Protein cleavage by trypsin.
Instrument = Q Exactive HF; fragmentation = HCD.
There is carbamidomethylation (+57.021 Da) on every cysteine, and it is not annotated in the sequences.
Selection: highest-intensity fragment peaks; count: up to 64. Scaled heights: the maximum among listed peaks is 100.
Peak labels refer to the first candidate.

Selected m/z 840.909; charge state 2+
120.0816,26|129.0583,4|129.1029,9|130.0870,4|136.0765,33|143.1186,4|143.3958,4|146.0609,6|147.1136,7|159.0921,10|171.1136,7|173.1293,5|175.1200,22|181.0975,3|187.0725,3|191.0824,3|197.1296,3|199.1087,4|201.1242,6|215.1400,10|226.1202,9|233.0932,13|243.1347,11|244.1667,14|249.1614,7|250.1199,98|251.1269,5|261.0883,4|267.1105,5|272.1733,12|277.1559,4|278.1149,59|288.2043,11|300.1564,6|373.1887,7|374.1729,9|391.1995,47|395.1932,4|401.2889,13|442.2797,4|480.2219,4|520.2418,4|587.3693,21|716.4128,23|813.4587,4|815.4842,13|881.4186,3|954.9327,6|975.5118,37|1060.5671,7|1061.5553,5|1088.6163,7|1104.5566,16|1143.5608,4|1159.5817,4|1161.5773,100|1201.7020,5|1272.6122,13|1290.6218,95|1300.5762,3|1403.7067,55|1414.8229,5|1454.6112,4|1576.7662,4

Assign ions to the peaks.
175.1200 -> y1 +R, 288.2043 -> y2 +L, 401.2889 -> y3 +L, 587.3693 -> y4 +W, 716.4128 -> y5 +E, 815.4842 -> y6 +V, 975.5118 -> y7 +C, 1104.5566 -> y8 +E, 1161.5773 -> y9 +G, 1290.6218 -> y10 +E, 1403.7067 -> y11 +L, 278.1149 -> b2 +NY, 391.1995 -> b3 +L, 520.2418 -> b4 +E, 1143.5608 -> y9-H2O, 1272.6122 -> y10-H2O, 261.0883 -> b2-NH3, 373.1887 -> b3-H2O, 374.1729 -> b3-NH3, 250.1199 -> a2, 187.0725 -> int(EG), 215.1400 -> int(LE-CO), 243.1347 -> int(LE), 249.1614 -> int(YL-CO), 277.1559 -> int(YL), 300.1564 -> int(LEG), 136.0765 -> Imm-Y, 159.0921 -> Imm-W

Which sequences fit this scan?
* NYLEGECVEWLLR	99%

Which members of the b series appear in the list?
b2, b3 and b4.

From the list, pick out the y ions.
y1, y2, y3, y4, y5, y6, y7, y8, y9, y10 and y11.